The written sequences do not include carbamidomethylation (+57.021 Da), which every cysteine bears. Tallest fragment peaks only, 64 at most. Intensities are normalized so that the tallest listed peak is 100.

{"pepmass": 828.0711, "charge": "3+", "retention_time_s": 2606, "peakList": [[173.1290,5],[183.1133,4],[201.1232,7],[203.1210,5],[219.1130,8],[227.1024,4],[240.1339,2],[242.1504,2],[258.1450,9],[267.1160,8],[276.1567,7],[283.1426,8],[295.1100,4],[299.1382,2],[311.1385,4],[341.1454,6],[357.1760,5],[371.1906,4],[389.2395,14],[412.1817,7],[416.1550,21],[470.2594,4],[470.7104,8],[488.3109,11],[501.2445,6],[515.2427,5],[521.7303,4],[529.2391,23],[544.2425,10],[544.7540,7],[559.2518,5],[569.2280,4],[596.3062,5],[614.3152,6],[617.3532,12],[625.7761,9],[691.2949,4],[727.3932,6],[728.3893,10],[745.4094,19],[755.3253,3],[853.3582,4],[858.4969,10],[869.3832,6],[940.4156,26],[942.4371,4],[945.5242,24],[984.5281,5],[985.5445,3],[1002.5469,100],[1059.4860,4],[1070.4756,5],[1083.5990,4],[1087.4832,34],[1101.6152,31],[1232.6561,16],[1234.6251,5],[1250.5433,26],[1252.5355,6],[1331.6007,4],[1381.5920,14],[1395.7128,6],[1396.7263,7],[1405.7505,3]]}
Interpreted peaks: 276.1567: y2 +EK | 389.2395: y3 +L | 488.3109: y4 +V | 617.3532: y5 +E | 745.4094: y6 +Q | 858.4969: y7 +I | 945.5242: y8 +S | 1002.5469: y9 +G | 1101.6152: y10 +V | 1232.6561: y11 +M | 1395.7128: y12 +Y | 416.1550: b3 +YDH | 529.2391: b4 +I | 755.3253: b6 +PE | 869.3832: b7 +N | 940.4156: b8 +A | 470.7104: b8^2 | 1087.4832: b9 +F | 544.2425: b9^2 | 1250.5433: b10 +Y | 625.7761: b10^2 | 1381.5920: b11 +M | 691.2949: b11^2 | 258.1450: y2-H2O | 727.3932: y6-H2O | 728.3893: y6-NH3 | 984.5281: y9-H2O | 1083.5990: y10-H2O | 1070.4756: b9-NH3 | 501.2445: a4 | 1059.4860: a9 | 173.1290: int SI-CO | 183.1133: int SI-H2O | 201.1232: int SI | 219.1130: int AF | 227.1024: int PE | 242.1504: int IQ | 267.1160: int YM-CO | 283.1426: int FY-CO | 295.1100: int YM | 311.1385: int FY | 341.1454: int PEN | 357.1760: int QEV | 371.1906: int IQE | 412.1817: int PENA | 470.2594: int IQEV | 559.2518: int PENAF | 1396.7263: y12 iso1
Peptide: YDHIPENAFYMVGSIQEVLEK
Reliability: secure, 99%
Formula: C113H168N26O35S
Theoretical neutral mass: 2481.1886 Da
Matched intensity: 89%
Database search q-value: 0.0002

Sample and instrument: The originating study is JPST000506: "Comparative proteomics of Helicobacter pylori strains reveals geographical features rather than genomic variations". Experimental condition: organism: Helicobacter pylori. The proteins underwent trypsin digestion.